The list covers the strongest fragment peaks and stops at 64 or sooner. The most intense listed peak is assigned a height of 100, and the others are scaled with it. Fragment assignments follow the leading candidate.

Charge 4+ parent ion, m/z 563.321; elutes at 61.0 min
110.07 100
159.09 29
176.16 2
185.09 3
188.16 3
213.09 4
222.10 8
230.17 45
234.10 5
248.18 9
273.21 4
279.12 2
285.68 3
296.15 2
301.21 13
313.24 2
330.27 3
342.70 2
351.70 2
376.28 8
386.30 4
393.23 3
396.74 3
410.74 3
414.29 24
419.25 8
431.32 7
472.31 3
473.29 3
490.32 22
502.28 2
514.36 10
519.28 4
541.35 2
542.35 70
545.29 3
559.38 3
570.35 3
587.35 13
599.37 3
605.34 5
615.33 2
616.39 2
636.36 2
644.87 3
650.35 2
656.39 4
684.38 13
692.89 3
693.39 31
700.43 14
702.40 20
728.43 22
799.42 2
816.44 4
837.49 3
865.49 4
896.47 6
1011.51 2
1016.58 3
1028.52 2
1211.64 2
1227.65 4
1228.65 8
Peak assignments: y1 at 376.28, y2 at 490.32, y3 at 605.34, y4 at 702.40, y4^2+ at 351.70, y5 at 816.44, y6^2+ at 587.35, y7^2+ at 644.87, y8^2+ at 693.39, b1 at 301.21, b2 at 414.29, b3 at 542.35, b4 at 728.43, b5 at 865.49, y2-H2O at 472.31, y2-NH3 at 473.29, y4-H2O at 684.38, y4-H2O^2+ at 342.70, y5-NH3 at 799.42, y7-NH3^2+ at 636.36, a1 at 273.21, a2 at 386.30, a3 at 514.36, a4 at 700.43, a5 at 837.49, int PD-CO at 185.09, int PD at 213.09, int PDK(+229.16)NPD at 896.47, immonium H at 110.07, immonium W at 159.09, intact tag at 230.17
Peptide candidates:
* (+229.16)-ALQWHPDK(+229.16)NPDNK(+229.16) (99%)
Modifications: a TMT 6/10/11-plex tag on the N-terminus, a TMT 6/10/11-plex tag on K8 and a TMT 6/10/11-plex tag on K13
Calculated mass: 2249.2525 Da
Bond coverage: 12 of 12
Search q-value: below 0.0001
Species: Homo sapiens
Order taken from the database: none

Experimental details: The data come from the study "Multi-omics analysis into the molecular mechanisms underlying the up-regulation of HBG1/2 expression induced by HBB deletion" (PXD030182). The sample originates from Homo sapiens. Recorded for this sample: strain: HUDEP2; material: cells; mixed conditions: wild type and HBB knockout. Proteolytic enzyme: trypsin. Mass spectrometer: LTQ Orbitrap. Fragmentation method: HCD.